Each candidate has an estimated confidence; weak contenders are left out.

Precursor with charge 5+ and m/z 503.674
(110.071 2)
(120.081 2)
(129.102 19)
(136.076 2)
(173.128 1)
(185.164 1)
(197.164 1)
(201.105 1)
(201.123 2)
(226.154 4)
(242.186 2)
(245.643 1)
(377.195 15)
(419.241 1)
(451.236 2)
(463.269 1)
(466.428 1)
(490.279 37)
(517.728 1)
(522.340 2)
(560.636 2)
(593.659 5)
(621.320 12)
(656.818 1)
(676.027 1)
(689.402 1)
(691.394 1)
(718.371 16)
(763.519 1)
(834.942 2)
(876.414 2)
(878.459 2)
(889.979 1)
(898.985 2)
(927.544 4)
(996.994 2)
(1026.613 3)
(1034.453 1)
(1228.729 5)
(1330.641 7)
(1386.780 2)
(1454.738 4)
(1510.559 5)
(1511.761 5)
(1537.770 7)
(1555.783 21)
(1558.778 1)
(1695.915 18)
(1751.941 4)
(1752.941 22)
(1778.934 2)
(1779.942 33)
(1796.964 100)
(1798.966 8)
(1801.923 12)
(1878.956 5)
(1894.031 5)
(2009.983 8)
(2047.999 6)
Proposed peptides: {"KLPKPAKPMSQMRMATPMLMRA": 0.90}
Chemical formula: C108H192N32O26S5
Share of listed intensity explained: 59%
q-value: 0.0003
Neutral mass: 2513.334 Da
Residues the ladder does not order: K1-L2, P3-K4, P5-K7, P8-A15, M20-A22
Ions assigned: 226.154 int. PK | 242.186 b2 | 245.643 y4++ | 377.195 y3 | 490.279 y4 | 522.340 int. PKPAK | 621.320 y5 | 718.371 y6 | 763.519 b7 | 876.414 y15++ | 889.979 b16-H2O++ | 898.985 b16++ | 1695.915 b15 | 1779.942 b16-NH3 | 1796.964 b16 | 1894.031 b17 | 2047.999 y18

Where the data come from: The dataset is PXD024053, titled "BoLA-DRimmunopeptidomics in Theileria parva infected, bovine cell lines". Taxon: Bos taurus. The workflow contained no protease digestion step.